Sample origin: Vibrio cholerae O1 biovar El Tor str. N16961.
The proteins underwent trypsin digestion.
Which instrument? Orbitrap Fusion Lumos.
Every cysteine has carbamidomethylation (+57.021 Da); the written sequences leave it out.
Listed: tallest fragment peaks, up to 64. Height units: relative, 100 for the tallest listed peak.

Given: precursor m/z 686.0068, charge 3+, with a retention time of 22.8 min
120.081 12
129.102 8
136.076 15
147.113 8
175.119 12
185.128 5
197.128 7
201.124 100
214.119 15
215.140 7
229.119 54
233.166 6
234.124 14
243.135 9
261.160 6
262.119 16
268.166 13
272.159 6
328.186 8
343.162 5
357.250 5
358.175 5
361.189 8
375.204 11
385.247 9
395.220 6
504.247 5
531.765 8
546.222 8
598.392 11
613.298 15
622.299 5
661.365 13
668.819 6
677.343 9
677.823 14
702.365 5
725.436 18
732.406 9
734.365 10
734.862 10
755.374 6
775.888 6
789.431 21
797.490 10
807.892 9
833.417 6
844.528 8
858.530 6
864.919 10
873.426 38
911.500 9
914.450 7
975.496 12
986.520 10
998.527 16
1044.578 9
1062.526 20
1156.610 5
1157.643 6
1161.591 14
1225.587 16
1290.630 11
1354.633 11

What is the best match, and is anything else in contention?
DLVNFLEYSGEPM(+15.99)KLER
Conf.: 0.99
Competing matches: nothing close

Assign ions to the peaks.
y1 = 175.119, y6 = 789.431, y6^2+ = 395.220, y8 = 975.496, y9 = 1062.526, y9^2+ = 531.765, y10 = 1225.587, y10^2+ = 613.298, y11 = 1354.633, y11^2+ = 677.823, y12^2+ = 734.365, y13^2+ = 807.892, y14^2+ = 864.919, y15^2+ = 914.450, b2 = 229.119, b3 = 328.186, y6-CH4SO = 725.436, y8-CH4SO = 911.500, y9-CH4SO = 998.527, y10-CH4SO = 1161.591, y11-CH4SO = 1290.630, y11-H2O^2+ = 668.819, y12-CH4SO^2+ = 702.365, a2 = 201.124, int(VN) = 214.119, int(LE-CO) = 215.140, int(FL-CO) = 233.166, int(NF-CO) = 234.124, int(LE) = 243.135, int(FL) = 261.160, int(NF) = 262.119, int(VNF) = 361.189, int(NFL) = 375.204, int(NFLE) = 504.247, Imm-F = 120.081, Imm-Y = 136.076, y12^2+ M+1 = 734.862

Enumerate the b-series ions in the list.
b2 and b3.

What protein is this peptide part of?
Ubiquinol--cytochrome c reductase, cytochrome c1 (VC_0575, Q9KUE6), residues 199 to 215.

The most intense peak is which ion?
Peak m/z 201.124 -> a2: the first 2 residues (DL), charge 1+, minus CO.